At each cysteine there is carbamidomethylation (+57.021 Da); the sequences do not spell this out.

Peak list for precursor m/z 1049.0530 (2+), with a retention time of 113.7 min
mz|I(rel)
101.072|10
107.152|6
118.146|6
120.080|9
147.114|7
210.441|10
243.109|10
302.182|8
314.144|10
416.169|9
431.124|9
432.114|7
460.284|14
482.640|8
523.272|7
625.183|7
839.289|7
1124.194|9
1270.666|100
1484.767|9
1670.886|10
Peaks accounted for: 460.284 = y_4, 1270.666 = y_12, 1484.767 = y_14, 1670.886 = y_15, 243.109 = int. NQ, 314.144 = int. NQA, 101.072 = immonium Q
Assignment: LNQAWTIPGGLEELDTIAR (tentative)
Neutral mass: 2096.091 Da

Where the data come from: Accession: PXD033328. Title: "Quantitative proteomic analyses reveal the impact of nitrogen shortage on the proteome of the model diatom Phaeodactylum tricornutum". The biological material was derived from Phaeodactylum tricornutum. Experimental condition: strain: Pt1 CCMP2561; material: cells; time: 7 days. Peptides were produced with trypsin as the protease. MS instrument: Q Exactive HF | fragmentation: HCD.